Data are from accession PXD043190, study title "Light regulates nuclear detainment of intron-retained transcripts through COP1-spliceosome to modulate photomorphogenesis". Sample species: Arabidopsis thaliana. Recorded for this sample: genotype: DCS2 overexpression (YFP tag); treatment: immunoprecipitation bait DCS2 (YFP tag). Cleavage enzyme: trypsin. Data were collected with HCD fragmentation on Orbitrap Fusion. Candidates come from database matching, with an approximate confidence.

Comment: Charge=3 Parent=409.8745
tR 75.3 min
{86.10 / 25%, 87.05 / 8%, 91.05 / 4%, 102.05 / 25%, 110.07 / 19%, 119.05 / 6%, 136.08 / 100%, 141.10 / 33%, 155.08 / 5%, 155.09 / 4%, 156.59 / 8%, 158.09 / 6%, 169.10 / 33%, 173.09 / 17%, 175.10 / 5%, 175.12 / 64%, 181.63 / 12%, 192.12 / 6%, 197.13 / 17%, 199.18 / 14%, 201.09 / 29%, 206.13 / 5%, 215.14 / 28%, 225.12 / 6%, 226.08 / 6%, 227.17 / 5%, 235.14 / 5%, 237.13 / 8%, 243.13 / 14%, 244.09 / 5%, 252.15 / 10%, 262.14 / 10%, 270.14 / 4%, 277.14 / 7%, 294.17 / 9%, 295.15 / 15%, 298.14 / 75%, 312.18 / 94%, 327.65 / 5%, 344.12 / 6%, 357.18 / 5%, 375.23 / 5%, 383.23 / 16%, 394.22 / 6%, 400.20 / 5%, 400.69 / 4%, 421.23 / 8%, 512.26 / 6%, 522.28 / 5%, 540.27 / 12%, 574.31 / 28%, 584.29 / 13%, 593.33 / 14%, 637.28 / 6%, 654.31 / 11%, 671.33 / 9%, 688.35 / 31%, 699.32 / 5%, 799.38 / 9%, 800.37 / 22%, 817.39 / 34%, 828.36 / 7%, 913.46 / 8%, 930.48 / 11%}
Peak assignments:
175.12  y1 +R
312.18  y2 +H
156.59  y2++
206.13  y3++ +V
574.31  y4 +Y
688.35  y5 +N
817.39  y6 +E
930.48  y7 +I
169.10  b2 +PA
298.14  b3 +E
540.27  b5 +IE
654.31  b6 +N
158.09  y1-NH3
294.17  y2-H2O
295.15  y2-NH3
394.22  y3-NH3
671.33  y5-NH3
799.38  y6-H2O
800.37  y6-NH3
400.20  y6-H2O++
400.69  y6-NH3++
913.46  y7-NH3
637.28  b6-NH3
141.10  a2
270.14  a3
173.09  internal-AE-CO
201.09  internal-AE
215.14  internal-EI-CO
225.12  internal-EI-H2O
226.08  internal-EN-H2O
237.13  internal-VH
243.13  internal-EI
244.09  internal-EN
357.18  internal-IEN
86.10  imm L/I
87.05  imm N
102.05  imm E
110.07  imm H
136.08  imm Y
Peptide matches: {"PAEIENYVHR": "99%"}
Modifications: none | Chemical formula: C54H82N16O17 | Precursor mass error: -2.2 ppm | Backbone bonds with an ion: 8 of 9 | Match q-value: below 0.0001 | Neutral mass: 1226.602 Da